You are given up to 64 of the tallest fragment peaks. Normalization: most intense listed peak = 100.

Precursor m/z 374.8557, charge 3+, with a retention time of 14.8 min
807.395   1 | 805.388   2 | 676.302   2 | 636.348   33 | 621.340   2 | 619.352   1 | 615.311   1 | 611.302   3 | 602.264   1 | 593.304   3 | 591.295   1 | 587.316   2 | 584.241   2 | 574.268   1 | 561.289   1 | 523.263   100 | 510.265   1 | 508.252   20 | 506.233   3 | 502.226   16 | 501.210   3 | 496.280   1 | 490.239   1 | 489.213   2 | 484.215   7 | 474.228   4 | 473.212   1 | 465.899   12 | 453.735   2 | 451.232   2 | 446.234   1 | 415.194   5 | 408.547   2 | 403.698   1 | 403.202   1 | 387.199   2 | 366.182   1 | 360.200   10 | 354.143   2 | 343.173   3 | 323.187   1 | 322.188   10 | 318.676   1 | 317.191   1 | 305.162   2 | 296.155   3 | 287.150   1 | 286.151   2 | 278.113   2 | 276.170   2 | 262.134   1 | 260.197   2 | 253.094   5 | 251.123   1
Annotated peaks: 322.188 is y2 +FR | 451.232 is y3 +E | 508.252 is y4 +G | 621.340 is y5 +L | 286.151 is b2 +RE | 415.194 is b3 +E | 502.226 is b4 +S | 615.311 is b5 +L | 305.162 is y2-NH3 | 490.239 is y4-H2O | 484.215 is b4-H2O | 387.199 is a3 | 474.228 is a4 | 587.316 is a5
Sequence: REESLGEFR
Confidence: almost certain
Calculated mass: 1121.5465 Da
Error: -1.1 ppm
Matched intensity: 26%
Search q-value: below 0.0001
Protein: UDP-N-acetylmuramate--L-alanine ligase (murC, Q1D0T1)
Order not fixed by the main ion series: R1-E2, F8-R9

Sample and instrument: Derived from Myxococcus xanthus DK 1622. Sample details: strain: DK1622 background; material: cells. The sample was digested using trypsin. Data were collected with HCD fragmentation on Orbitrap Exploris 480.